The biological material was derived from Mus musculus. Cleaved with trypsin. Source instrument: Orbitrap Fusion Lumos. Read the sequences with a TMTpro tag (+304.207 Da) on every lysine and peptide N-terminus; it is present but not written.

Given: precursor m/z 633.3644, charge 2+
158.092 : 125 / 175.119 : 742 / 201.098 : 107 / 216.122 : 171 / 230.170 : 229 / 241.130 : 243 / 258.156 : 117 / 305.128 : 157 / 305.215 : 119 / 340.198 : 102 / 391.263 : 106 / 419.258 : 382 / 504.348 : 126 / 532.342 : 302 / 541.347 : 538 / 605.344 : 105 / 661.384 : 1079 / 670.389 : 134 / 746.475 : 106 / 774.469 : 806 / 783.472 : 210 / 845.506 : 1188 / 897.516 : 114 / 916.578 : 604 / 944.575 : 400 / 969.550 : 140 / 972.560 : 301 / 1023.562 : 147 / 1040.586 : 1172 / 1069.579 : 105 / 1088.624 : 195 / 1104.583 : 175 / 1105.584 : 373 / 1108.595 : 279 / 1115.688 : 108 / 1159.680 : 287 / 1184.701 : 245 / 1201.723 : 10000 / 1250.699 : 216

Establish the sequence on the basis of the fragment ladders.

The 2+ precursor at m/z 633.3644 corresponds to a neutral mass of 1264.714 Da.

b series, N-terminal residue first, counted from a proton (1.007):
b1 419.258: +418.251 = N with the terminal +304.21
b2 532.342: +113.084 = L/I
b3 661.384: +129.042 = E
b4 774.469: +113.085 = L/I
b5 845.506: +71.037 = A
b6 944.575: +99.069 = V
Spacing between the final b ion and MH+ minus water: 303.14 = a gap that could be M(+15.99) + R

These steps get as far as NLELAV<gap 303.14>, leaving the gaps open. Read L as L or I.

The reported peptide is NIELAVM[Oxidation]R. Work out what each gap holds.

303.14 = M[Oxidation]R (calculated 303.137)
Its calculated mass is 1264.713 Da, and the precursor gives 1264.714.

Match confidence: high, 99%
Assignments: 845.51 -> b5 | 661.38 -> b3 | 774.47 -> b4 | 175.12 -> y1 | 916.58 -> a6 | 541.35 -> y5-CH4SO | 944.58 -> b6 | 419.26 -> b1 | 532.34 -> b2 | 783.47 -> y7-CH4SO | 305.13 -> y2-NH3 | 670.39 -> y6-CH4SO | 504.35 -> a2 | 158.09 -> y1-NH3 | 305.22 -> cleaved tag | 258.16 -> y2-CH4SO | 391.26 -> a1 | 746.48 -> a4 | 605.34 -> y5